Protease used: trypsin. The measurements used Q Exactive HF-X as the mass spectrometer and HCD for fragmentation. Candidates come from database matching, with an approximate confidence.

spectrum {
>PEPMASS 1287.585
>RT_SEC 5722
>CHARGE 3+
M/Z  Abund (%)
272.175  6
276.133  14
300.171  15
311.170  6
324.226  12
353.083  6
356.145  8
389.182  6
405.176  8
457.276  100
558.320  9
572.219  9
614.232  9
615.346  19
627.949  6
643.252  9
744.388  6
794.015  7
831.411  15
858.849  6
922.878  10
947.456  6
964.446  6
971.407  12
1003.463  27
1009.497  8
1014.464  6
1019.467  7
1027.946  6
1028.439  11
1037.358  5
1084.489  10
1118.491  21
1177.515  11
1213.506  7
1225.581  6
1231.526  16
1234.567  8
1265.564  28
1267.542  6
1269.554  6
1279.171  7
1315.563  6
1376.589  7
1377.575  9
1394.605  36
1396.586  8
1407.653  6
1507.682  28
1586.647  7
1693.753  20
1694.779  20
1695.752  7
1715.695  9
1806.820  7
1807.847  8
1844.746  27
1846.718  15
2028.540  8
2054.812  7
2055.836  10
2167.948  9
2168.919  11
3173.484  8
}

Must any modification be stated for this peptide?
No reportable modification.

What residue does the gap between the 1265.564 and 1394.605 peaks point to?
The observed gap, 129.041, agrees with the residue mass of glutamate (E), 129.043.

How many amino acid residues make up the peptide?
A total of 33 residues.

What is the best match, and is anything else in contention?
FQELSWDHTSPEEEEPILWLEFDGDSEGTPVNK
Match probability: 0.99
Other contenders: -

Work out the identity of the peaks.
457.28 [y4], 1394.61 [y13], 1507.68 [y14], 1265.56 [y12], 1844.75 [b15], 1003.46 [y10], 1118.49 [y11], 1693.75 [y15], 615.35 [y6], 1231.53 [b10], 300.17 [internal-LW], 831.41 [y8], 276.13 [b2], 324.23 [internal-PIL], 971.41 [b16++], 1177.52 [b19++], 1028.44 [b17++ isotope], 922.88 [b15++], 1084.49 [b18++], 558.32 [y5], 2167.95 [b18], 1715.70 [b14], 1377.58 [y13-NH3], 356.15 [internal-PEE], 405.18 [b3], 1376.59 [y13-H2O], 1806.82 [y16], 1586.65 [b13], 1213.51 [b10-H2O], 311.17 [internal-PVN], 1225.58 [b20-NH3++], 272.18 [internal-LW-CO], 1027.95 [b17++], 744.39 [y7]

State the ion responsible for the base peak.
m/z 457.276 is assigned as y4, that is, the last 4 residues (PVNK), charge 1+.

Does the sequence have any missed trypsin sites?
There are none.

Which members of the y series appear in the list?
y4, y5, y6, y7, y8, y10, y11, y12, y13, y14, y15 and y16.